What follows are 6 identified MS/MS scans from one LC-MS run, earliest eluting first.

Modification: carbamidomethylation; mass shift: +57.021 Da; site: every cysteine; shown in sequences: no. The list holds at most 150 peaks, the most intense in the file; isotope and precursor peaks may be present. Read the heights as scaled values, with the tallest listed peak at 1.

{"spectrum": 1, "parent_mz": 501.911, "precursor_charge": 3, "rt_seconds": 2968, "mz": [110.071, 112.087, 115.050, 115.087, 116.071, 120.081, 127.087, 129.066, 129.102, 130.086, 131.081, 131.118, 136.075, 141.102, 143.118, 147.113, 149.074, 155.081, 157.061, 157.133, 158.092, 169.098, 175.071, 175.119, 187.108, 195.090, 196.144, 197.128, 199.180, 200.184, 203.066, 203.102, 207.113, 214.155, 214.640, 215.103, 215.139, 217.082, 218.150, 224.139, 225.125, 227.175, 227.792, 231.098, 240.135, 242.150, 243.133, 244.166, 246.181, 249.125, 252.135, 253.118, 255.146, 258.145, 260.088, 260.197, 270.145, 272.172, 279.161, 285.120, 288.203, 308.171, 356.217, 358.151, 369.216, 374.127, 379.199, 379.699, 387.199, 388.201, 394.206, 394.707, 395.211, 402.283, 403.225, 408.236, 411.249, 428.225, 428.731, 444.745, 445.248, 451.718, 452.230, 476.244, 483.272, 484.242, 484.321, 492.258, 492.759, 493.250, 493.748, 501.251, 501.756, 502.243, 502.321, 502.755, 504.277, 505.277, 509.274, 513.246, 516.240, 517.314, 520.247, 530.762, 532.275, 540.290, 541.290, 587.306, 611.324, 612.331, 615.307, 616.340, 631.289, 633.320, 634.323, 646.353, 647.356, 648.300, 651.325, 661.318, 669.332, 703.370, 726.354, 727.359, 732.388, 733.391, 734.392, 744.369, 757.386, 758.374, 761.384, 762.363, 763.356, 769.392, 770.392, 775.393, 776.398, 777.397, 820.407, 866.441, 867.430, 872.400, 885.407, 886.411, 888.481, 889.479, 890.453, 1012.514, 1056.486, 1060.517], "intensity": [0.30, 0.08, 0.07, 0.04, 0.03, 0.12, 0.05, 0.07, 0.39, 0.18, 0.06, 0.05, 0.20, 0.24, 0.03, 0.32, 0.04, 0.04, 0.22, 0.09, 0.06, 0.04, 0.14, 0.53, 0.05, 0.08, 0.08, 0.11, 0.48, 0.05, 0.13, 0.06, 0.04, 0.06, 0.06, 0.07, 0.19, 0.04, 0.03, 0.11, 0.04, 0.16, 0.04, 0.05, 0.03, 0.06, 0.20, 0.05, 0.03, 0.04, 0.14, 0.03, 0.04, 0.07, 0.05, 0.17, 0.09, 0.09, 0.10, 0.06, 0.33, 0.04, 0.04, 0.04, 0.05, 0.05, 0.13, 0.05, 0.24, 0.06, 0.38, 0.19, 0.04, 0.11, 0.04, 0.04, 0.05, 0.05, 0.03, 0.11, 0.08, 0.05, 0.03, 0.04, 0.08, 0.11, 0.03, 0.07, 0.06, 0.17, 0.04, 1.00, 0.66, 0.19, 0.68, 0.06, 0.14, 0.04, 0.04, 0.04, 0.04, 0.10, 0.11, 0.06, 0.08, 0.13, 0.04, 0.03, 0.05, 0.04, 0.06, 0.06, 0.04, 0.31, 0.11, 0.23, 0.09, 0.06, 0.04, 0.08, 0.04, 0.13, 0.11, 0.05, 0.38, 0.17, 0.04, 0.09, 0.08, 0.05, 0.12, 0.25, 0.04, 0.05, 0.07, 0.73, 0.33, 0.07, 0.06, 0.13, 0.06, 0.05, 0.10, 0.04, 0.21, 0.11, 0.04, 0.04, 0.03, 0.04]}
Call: SDGAIGHYSGGGQAVK, good, 90%
Mods: none
Fragment matches: 147.113 -> y1, 246.181 -> y2, 616.340 -> y7, 703.370 -> y8, 866.441 -> y9, 1060.517 -> y11, 530.762 -> y11 2+, 587.306 -> y12 2+, 203.066 -> b2, 260.088 -> b3, 129.102 -> y1-H2O, 130.086 -> y1-NH3, 493.250 -> y10-H2O 2+, 175.071 -> a2, 110.071 -> imm(H), 136.075 -> imm(Y), 493.748 -> y10-H2O 2+ 13C

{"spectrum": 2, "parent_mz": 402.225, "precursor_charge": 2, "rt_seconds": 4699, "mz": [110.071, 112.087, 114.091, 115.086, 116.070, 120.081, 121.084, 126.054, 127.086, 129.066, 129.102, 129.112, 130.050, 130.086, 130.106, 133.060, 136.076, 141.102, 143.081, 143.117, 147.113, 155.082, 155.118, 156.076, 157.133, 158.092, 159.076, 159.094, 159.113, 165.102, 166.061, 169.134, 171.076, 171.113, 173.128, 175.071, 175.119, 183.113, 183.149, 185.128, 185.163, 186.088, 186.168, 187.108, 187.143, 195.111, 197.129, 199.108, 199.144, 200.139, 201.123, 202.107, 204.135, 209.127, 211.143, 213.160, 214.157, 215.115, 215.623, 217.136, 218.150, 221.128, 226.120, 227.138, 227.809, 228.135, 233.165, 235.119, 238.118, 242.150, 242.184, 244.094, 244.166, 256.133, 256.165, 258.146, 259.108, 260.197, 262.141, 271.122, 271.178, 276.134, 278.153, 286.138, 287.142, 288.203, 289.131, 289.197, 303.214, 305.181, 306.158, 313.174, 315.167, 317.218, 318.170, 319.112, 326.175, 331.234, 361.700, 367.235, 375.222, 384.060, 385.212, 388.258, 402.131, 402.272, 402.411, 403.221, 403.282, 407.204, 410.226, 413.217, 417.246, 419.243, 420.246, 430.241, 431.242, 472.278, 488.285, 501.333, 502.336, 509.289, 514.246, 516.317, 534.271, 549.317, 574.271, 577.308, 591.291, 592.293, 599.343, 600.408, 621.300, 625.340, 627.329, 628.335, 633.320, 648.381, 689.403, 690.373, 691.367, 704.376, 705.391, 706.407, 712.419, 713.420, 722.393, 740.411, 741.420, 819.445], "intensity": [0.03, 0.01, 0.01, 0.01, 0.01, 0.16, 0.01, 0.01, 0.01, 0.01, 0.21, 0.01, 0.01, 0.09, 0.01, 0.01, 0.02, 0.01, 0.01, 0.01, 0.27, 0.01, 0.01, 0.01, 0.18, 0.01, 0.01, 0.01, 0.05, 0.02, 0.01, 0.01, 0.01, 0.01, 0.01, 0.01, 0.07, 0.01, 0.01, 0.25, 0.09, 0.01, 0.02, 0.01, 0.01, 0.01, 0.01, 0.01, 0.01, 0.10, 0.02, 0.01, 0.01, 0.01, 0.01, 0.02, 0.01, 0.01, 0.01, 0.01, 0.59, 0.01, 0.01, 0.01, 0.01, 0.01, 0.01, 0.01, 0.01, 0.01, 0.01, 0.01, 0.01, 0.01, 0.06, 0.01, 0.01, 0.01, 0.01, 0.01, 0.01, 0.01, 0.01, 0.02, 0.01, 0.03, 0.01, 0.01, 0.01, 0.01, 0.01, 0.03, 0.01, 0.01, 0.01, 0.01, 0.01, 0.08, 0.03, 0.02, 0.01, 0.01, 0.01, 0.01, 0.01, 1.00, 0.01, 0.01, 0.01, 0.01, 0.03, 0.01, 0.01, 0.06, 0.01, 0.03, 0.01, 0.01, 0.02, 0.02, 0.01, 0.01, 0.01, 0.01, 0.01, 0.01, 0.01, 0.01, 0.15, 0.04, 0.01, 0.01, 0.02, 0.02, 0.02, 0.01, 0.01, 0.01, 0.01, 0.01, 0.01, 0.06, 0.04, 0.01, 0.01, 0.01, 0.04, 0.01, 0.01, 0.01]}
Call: VLGDLMR, good, 90%
Mods: none
Fragment matches: 175.119 -> y1, 306.158 -> y2, 419.243 -> y3, 534.271 -> y4, 591.291 -> y5, 704.376 -> y6, 213.160 -> b2, 385.212 -> b4, 158.092 -> y1-NH3, 289.131 -> y2-NH3, 185.163 -> a2, 242.184 -> a3, 112.087 -> imm(R-NH3), 129.112 -> imm(R), 186.168 -> a2 13C, 420.246 -> y3 13C, 592.293 -> y5 13C
Probable co-eluting peptide: FQIPPHAELR/3 at m/z 403.22, with 276.134 -> b2, 288.203 -> y2, 417.246 -> y3, 488.285 -> y4, 625.340 -> y5, 722.393 -> y6, 819.445 -> y7

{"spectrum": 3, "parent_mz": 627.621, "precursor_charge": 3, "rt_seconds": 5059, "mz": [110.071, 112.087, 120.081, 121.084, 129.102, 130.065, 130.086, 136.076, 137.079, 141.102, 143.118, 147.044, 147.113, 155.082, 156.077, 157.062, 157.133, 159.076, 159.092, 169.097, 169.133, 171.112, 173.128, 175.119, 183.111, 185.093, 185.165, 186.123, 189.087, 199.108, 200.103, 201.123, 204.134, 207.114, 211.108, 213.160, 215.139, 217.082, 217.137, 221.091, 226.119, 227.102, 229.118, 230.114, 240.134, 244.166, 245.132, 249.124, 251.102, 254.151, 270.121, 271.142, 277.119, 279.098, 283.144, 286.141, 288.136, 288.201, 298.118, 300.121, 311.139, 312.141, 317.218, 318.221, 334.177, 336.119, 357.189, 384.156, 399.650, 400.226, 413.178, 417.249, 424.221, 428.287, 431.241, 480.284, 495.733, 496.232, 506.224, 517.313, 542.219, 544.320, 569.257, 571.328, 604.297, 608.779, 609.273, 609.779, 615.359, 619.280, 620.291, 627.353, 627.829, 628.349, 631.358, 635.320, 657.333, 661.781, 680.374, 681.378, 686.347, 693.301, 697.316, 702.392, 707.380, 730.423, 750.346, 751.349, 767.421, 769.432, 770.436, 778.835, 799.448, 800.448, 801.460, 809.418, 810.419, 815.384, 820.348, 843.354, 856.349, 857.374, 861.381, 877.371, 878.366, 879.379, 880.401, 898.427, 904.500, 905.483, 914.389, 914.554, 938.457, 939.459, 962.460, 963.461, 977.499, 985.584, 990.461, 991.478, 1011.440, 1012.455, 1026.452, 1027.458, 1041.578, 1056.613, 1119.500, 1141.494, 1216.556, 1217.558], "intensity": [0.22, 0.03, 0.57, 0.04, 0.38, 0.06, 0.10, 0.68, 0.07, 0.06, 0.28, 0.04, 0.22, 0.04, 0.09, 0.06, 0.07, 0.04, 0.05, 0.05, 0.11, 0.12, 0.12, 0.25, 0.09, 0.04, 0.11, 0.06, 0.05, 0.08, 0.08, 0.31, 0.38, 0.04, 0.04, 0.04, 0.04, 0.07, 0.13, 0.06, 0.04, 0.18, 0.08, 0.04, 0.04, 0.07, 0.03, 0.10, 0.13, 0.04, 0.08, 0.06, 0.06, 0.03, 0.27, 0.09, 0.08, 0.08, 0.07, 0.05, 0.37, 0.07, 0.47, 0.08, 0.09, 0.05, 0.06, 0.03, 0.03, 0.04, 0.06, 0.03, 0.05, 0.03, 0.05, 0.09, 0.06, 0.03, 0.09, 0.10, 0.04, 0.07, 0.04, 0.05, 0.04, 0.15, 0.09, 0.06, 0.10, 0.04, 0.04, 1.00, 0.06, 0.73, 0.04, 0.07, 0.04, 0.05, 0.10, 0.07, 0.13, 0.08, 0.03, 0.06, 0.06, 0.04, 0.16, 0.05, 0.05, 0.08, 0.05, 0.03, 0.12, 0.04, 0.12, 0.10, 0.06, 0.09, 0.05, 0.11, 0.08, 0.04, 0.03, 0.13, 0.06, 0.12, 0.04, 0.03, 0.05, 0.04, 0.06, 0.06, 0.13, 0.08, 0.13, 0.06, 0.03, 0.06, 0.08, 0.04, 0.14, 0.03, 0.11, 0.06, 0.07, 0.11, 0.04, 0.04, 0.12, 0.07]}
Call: LSSTEFPELGGGHAYCR, good, 90%
Mods: only the fixed ones
Fragment matches: 175.119 -> y1, 569.257 -> y4, 820.348 -> y7, 877.371 -> y8, 990.461 -> y9, 495.733 -> y9 2+, 1119.500 -> y10, 1216.556 -> y11, 608.779 -> y11 2+, 201.123 -> b2, 183.111 -> b2-H2O, 173.128 -> a2, 110.071 -> imm(H), 112.087 -> imm(R-NH3), 120.081 -> imm(F), 136.076 -> imm(Y), 121.084 -> imm(F) 13C, 137.079 -> imm(Y) 13C, 496.232 -> y9 2+ 13C, 878.366 -> y8 13C, 1217.558 -> y11 13C

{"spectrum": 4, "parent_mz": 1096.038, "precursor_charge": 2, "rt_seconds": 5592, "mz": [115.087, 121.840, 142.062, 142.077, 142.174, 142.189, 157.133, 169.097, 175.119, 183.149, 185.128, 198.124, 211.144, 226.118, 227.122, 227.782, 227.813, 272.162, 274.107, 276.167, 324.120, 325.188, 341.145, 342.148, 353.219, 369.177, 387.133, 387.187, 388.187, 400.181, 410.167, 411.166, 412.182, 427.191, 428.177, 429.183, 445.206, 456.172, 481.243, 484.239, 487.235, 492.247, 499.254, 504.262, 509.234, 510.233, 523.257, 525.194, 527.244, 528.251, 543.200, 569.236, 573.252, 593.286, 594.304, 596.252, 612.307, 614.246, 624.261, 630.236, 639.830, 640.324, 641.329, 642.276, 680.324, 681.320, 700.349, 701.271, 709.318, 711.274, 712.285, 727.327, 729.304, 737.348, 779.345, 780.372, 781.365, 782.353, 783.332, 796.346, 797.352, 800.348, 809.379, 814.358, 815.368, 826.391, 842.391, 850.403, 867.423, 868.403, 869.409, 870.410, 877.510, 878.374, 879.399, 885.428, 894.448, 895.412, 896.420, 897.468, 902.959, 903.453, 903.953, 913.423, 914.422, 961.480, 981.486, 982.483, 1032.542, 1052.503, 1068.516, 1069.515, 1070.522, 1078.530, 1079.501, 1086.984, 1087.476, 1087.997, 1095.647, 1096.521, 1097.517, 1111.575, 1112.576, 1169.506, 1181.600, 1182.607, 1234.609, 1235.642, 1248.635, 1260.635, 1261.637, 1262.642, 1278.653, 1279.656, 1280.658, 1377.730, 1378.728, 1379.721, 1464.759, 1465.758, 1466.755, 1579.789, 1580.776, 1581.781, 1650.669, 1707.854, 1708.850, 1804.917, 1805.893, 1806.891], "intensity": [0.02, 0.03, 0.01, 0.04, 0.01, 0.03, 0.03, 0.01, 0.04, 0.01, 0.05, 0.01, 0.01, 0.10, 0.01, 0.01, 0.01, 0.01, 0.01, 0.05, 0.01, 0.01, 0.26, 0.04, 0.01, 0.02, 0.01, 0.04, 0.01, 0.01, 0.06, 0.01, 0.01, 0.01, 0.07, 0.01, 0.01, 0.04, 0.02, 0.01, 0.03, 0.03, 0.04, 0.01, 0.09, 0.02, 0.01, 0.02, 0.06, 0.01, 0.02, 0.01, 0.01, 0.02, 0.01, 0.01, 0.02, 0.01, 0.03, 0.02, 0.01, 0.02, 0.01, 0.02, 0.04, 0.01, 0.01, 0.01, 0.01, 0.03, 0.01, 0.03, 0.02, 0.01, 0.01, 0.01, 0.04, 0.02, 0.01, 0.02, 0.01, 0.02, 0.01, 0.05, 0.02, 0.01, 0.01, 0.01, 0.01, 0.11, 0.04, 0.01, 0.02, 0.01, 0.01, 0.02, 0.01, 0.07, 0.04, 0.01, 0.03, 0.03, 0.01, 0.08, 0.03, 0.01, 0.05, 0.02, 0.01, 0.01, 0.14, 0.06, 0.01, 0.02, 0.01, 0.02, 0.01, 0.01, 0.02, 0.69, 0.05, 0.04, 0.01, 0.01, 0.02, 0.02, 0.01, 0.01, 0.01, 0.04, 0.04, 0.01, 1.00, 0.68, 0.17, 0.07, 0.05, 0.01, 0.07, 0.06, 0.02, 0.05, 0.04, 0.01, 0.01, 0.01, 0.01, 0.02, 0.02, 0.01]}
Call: LASDPQDSVPISLSTSTSETR, firm, 99%
Mods: none
Fragment matches: 175.119 -> y1, 276.167 -> y2, 492.247 -> y4, 593.286 -> y5, 680.324 -> y6, 781.365 -> y7, 868.403 -> y8, 981.486 -> y9, 1068.516 -> y10, 1181.600 -> y11, 1278.653 -> y12, 639.830 -> y12 2+, 1377.730 -> y13, 1464.759 -> y14, 1579.789 -> y15, 1707.854 -> y16, 1804.917 -> y17, 902.959 -> y17 2+, 185.128 -> b2, 272.162 -> b3, 387.187 -> b4, 484.239 -> b5, 612.307 -> b6, 727.327 -> b7, 814.358 -> b8, 913.423 -> b9, 850.403 -> y8-H2O, 1260.635 -> y12-H2O, 1261.637 -> y12-NH3, 894.448 -> y17-NH3 2+, 369.177 -> b4-H2O, 709.318 -> b7-H2O, 796.346 -> b8-H2O, 895.412 -> b9-H2O, 157.133 -> a2, 885.428 -> a9, 183.149 -> int(PI-CO), 198.124 -> int(PQ-CO), 211.144 -> int(PI), 226.118 -> int(PQ), 341.145 -> int(DPQ), 428.177 -> int(SDPQ), 456.172 -> int(DPQD), 527.244 -> int(PQDSV), 227.122 -> int(PQ) 13C, 342.148 -> int(DPQ) 13C, 388.187 -> b4 13C, 429.183 -> int(SDPQ) 13C, 528.251 -> int(PQDSV) 13C, 797.352 -> b8-H2O 13C, 815.368 -> b8 13C, 869.409 -> y8 13C, 870.410 -> y8 13C2, 896.420 -> b9-H2O 13C, 903.453 -> y17 2+ 13C, 903.953 -> y17 2+ 13C2, 914.422 -> b9 13C, 982.483 -> y9 13C, 1069.515 -> y10 13C, 1070.522 -> y10 13C2, 1182.607 -> y11 13C, 1262.642 -> y12-NH3 13C, 1279.656 -> y12 13C, 1280.658 -> y12 13C2, 1378.728 -> y13 13C, 1379.721 -> y13 13C2, 1465.758 -> y14 13C, 1466.755 -> y14 13C2, 1708.850 -> y16 13C

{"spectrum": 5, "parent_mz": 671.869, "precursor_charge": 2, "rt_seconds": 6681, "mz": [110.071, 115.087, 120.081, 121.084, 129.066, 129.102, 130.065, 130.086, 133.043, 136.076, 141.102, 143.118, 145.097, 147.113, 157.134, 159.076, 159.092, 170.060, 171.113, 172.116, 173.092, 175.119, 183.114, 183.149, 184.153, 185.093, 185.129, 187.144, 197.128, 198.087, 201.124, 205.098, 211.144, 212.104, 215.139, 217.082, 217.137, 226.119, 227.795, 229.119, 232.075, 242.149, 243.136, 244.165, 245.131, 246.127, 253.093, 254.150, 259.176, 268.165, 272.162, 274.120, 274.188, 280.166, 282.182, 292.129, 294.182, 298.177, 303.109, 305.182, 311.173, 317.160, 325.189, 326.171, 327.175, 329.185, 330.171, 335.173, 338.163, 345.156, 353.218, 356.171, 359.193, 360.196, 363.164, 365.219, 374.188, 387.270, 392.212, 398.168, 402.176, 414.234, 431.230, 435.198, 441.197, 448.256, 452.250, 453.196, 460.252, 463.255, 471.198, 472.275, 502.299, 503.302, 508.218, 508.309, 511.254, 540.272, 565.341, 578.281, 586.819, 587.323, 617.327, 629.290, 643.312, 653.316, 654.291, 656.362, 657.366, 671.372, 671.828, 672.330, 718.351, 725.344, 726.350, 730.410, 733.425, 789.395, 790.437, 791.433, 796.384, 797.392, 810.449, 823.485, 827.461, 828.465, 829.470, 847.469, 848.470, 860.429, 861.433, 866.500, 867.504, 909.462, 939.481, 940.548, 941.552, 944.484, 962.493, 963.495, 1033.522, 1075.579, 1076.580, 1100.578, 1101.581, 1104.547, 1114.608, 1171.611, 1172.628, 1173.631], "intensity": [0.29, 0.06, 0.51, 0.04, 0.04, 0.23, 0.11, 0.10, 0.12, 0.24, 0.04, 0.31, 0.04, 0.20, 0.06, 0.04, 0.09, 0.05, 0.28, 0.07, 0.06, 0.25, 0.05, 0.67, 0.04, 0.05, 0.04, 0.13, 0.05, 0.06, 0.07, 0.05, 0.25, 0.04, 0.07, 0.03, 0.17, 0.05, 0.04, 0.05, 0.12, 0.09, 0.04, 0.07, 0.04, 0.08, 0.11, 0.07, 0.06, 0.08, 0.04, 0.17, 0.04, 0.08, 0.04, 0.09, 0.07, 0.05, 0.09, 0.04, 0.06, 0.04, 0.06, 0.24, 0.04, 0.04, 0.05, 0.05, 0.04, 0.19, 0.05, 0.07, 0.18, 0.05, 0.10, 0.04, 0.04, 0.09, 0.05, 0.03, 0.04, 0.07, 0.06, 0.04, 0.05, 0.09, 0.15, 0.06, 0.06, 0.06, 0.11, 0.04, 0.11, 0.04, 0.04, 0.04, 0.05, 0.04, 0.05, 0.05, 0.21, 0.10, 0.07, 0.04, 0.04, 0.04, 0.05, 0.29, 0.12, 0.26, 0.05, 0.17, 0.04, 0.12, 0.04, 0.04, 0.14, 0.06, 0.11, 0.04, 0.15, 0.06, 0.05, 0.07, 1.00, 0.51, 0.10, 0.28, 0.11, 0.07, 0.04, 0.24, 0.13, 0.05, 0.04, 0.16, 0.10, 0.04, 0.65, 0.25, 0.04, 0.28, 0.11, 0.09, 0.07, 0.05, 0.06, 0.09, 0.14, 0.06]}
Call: GLPLDGGPALSAFK, firm, 99%
Mods: none
Fragment matches: 147.113 -> y1, 294.182 -> y2, 365.219 -> y3, 452.250 -> y4, 733.425 -> y7, 790.437 -> y8, 847.469 -> y9, 962.493 -> y10, 1075.579 -> y11, 1172.628 -> y12, 586.819 -> y12 2+, 171.113 -> b2, 268.165 -> b3, 129.102 -> y1-H2O, 130.086 -> y1-NH3, 944.484 -> y10-H2O, 143.118 -> a2, 212.104 -> int(GGP), 226.119 -> int(GPA), 254.150 -> int(ALS-H2O), 272.162 -> int(ALS), 282.182 -> int(PAL), 326.171 -> int(PLD), 587.323 -> int(PALSAF), 120.081 -> imm(F), 121.084 -> imm(F) 13C, 172.116 -> b2 13C, 327.175 -> int(PLD) 13C, 791.433 -> y8 13C, 848.470 -> y9 13C, 963.495 -> y10 13C, 1076.580 -> y11 13C, 1173.631 -> y12 13C
Probable co-eluting peptide: FGSAIPIPSLPDK/2 at m/z 671.37, with 205.098 -> b2, 292.129 -> b3, 359.193 -> y3, 363.164 -> b4, 472.275 -> y4, 656.362 -> y6, 866.500 -> y8

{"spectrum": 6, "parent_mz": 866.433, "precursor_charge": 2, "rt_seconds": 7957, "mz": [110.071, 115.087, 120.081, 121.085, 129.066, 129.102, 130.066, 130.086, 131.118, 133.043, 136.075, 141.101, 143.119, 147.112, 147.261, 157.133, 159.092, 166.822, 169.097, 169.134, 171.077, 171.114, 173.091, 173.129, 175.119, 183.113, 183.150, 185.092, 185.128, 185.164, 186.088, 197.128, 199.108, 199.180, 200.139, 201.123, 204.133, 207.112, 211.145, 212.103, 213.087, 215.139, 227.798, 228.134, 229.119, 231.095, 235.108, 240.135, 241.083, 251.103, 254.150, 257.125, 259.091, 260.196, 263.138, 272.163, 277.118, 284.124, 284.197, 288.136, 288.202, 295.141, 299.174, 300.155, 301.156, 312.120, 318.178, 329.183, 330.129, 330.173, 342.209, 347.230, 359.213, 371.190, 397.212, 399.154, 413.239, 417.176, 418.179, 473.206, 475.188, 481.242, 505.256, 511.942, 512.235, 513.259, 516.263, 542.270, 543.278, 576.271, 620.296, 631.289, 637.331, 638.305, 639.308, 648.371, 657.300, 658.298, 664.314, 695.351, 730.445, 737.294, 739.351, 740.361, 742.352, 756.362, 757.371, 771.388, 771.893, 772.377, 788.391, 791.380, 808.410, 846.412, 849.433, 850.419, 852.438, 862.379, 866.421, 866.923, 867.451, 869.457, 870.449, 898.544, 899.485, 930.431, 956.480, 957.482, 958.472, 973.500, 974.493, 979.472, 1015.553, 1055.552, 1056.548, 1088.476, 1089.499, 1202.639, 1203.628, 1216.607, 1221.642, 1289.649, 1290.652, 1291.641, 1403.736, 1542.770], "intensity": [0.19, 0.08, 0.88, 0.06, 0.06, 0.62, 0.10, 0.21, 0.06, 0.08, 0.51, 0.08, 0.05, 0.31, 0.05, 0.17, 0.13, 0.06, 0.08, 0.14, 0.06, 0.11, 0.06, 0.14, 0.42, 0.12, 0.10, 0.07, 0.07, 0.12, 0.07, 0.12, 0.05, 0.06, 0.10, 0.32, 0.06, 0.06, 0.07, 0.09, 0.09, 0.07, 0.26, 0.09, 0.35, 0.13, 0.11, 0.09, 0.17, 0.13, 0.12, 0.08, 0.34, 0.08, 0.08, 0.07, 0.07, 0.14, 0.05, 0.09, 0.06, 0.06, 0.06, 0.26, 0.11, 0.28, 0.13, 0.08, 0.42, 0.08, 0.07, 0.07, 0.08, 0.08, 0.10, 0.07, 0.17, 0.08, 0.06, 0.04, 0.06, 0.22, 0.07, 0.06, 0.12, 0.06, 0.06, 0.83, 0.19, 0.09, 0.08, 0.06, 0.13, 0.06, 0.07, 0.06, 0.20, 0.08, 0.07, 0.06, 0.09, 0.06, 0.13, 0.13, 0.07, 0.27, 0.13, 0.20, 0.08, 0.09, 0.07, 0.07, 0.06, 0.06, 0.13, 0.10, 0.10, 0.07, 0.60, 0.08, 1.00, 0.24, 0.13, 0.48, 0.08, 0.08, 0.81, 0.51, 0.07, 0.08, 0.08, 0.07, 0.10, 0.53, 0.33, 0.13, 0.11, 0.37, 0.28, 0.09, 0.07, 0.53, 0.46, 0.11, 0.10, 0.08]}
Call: EEALSFVSLVDGYFR, firm, 99%
Mods: none
Fragment matches: 175.119 -> y1, 542.270 -> y4, 657.300 -> y5, 756.362 -> y6, 869.457 -> y7, 956.480 -> y8, 1055.552 -> y9, 1202.639 -> y10, 1289.649 -> y11, 259.091 -> b2, 330.129 -> b3, 739.351 -> y6-NH3, 852.438 -> y7-NH3, 241.083 -> b2-H2O, 312.120 -> b3-H2O, 512.235 -> b5-H2O, 958.472 -> b9-H2O, 231.095 -> a2, 157.133 -> int(AL-CO), 173.129 -> int(LS-CO), 183.113 -> int(LS-H2O), 185.128 -> int(AL), 201.123 -> int(LS), 207.112 -> int(SF-CO), 235.108 -> int(SF), 254.150 -> int(ALS-H2O), 272.163 -> int(ALS), 120.081 -> imm(F), 136.075 -> imm(Y), 121.085 -> imm(F) 13C, 543.278 -> y4 13C, 658.298 -> y5 13C, 740.361 -> y6-NH3 13C, 757.371 -> y6 13C, 957.482 -> y8 13C, 1056.548 -> y9 13C, 1290.652 -> y11 13C

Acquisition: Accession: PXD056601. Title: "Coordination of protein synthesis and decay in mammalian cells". Taxonomy: Mus musculus. Proteins were cut into peptides with trypsin. The measurements used Orbitrap Exploris 480 as the mass spectrometer and HCD for fragmentation.